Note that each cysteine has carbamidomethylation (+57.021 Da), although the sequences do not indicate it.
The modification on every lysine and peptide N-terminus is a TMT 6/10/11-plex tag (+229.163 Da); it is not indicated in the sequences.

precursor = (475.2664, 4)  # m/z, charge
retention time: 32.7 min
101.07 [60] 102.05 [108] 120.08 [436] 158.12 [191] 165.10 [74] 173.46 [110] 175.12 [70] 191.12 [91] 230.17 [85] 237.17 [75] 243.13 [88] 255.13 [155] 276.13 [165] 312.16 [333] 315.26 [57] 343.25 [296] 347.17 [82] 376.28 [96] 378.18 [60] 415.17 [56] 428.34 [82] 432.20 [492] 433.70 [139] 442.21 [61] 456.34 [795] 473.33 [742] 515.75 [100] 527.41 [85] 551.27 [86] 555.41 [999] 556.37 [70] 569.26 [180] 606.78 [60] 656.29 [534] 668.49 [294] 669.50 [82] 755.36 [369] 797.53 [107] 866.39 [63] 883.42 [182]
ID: LLVLEAFQVSHPCR
How sure: high
Chemical formula: C83[13C]4H141N22[15N]O22S
Theoretical neutral mass: 1897.0447 Da
Matched intensity: 75%
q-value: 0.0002
Protein match: Maleylacetoacetate isomerase (GSTZ1, O43708)
Protein positions: 193-206
Measured neutral mass: 1897.036 Da
Annotation:
Imm-Q 101.07
Imm-E 102.05
Imm-F 120.08
y(1) 175.12
cleaved tag 230.17
int. LE 243.13
int. FQ 276.13
a(1) 315.26
b(1) 343.25
int. AFQ 347.17
y(6)^2+ 378.18
y(3)-NH3 415.17
a(2) 428.34
y(3) 432.20
y(7)-NH3^2+ 433.70
y(7)^2+ 442.21
b(2) 456.34
y(8)^2+ 515.75
a(3) 527.41
y(9)^2+ 551.27
b(3) 555.41
y(4) 569.26
y(10)-H2O^2+ 606.78
y(5) 656.29
b(4) 668.49
y(6) 755.36
b(5) 797.53
y(7)-NH3 866.39
y(7) 883.42

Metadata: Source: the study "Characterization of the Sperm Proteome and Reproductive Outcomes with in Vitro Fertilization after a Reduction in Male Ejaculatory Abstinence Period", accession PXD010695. Sample species: Homo sapiens. Sample conditions: material: sperm from semen; clinical group: normal. The proteins underwent trypsin digestion. Instrument = Orbitrap Fusion; fragmentation = HCD.